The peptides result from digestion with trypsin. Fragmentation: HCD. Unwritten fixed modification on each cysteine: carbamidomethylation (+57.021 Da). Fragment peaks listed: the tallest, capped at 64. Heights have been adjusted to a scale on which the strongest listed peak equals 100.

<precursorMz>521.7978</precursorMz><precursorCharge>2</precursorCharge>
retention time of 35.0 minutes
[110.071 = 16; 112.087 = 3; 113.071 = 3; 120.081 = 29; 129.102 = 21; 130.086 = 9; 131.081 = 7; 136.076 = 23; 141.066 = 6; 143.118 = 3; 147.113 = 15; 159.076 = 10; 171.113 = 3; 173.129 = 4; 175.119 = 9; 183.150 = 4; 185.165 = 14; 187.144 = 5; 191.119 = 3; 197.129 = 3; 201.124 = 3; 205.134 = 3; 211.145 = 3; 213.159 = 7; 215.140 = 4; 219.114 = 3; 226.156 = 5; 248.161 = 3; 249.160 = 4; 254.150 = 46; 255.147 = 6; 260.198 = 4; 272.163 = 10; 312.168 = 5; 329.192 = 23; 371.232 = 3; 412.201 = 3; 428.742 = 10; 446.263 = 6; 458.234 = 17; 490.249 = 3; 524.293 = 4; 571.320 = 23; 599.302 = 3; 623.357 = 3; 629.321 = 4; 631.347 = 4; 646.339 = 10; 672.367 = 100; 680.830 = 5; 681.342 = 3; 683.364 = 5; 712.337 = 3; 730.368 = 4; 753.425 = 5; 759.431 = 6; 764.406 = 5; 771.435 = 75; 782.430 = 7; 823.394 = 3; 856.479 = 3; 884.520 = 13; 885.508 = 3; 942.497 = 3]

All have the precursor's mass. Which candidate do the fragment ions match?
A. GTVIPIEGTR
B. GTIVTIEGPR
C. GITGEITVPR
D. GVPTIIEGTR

Option B.

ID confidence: near certain
Annotation: 175.119 -> y1 +R, 329.192 -> y3 +GP, 458.234 -> y4 +E, 571.320 -> y5 +I, 672.367 -> y6 +T, 884.520 -> y8 +IV, 159.076 -> b2 +GT, 272.163 -> b3 +I, 371.232 -> b4 +V, 771.435 -> b8, 255.147 -> y2-NH3, 312.168 -> y3-NH3, 141.066 -> b2-H2O, 254.150 -> b3-H2O, 131.081 -> a2, 173.129 -> int(VT-CO), 185.165 -> int(IV-CO), 187.144 -> int(TI-CO), 197.129 -> int(TI-H2O), 201.124 -> int(VT), 213.159 -> int(IV), 215.140 -> int(TI), 112.087 -> immonium R-NH3